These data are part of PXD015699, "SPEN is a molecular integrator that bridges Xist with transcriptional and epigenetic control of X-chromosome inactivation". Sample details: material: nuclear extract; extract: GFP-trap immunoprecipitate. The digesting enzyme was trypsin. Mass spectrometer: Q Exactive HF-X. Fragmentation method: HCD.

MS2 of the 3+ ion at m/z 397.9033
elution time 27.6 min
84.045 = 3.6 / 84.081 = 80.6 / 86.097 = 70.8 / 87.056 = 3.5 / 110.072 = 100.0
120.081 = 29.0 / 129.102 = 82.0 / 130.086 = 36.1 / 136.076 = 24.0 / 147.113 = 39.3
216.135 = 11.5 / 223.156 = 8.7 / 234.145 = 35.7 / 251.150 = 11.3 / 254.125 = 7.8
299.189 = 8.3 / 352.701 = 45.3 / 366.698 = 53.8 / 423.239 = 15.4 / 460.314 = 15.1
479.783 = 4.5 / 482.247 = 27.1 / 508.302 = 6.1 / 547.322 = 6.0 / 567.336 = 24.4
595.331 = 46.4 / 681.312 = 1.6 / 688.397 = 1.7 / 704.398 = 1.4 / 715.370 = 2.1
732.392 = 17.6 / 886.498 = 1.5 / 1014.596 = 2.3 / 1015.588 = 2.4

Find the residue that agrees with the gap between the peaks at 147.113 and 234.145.
The residue matching the gap of 87.032 is serine (S), residue mass 87.032.

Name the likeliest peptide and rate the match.
NRPNLHILSK (confidence 0.99)

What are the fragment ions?
Imm-K-NH3 84.081 | Imm-L/I 86.097 | a1 87.056 | Imm-H 110.072 | y1-H2O 129.102 | y1-NH3 130.086 | y1 147.113 | y2-H2O 216.135 | internal LH-CO 223.156 | y2 234.145 | internal LH 251.150 | b2-NH3 254.125 | y5++ 299.189 | b6++ 366.698 | b7++ 423.239 | y4 460.314 | b8++ 479.783 | b4 482.247 | a5 567.336 | b5 595.331 | a6 704.398 | b6-NH3 715.370 | b6 732.392

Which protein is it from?
Microprocessor complex subunit DGCR8 (Dgcr8, Q9EQM6), residues 725 to 734 (other genes whose proteins hold it: 1).